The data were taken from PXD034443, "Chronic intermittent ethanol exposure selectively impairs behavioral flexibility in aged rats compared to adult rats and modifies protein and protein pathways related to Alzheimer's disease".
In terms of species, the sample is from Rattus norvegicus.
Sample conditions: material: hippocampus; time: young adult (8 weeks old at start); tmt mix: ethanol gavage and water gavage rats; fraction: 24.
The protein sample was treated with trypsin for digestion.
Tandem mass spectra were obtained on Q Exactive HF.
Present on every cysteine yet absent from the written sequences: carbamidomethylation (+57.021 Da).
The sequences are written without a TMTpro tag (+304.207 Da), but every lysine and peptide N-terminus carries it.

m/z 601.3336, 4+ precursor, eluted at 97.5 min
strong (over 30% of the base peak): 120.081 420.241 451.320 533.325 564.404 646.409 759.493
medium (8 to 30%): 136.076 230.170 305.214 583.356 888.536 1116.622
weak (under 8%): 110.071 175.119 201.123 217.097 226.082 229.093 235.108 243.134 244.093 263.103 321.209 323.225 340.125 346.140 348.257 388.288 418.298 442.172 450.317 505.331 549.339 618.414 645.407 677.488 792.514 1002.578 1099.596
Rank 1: DIILENNMDFTDIIK
Match confidence: 0.99
Alternative assignments: none found
PTMs: only the fixed ones; Chemical formula: C95[13C]14H178N20[15N]4O33S; Protein match: Small G protein signaling modulator 1 (Sgsm1, A0A8I6A6E1); Position in protein: 1102-1116; Organism: Rattus norvegicus
Peak labels:
F immonium	120.08
internal EN-H2O	226.08
internal NN	229.09
internal DF-CO	235.11
internal LE	243.13
internal EN	244.09
internal DF	263.10
tag ion	305.21
b1	420.24
y1	451.32
a2	505.33
b2	533.33
y2	564.40
a3	618.41
b3	646.41
y3	677.49
b4	759.49
y4	792.51
b5	888.54
b6	1002.58
b7-NH3	1099.60
b7	1116.62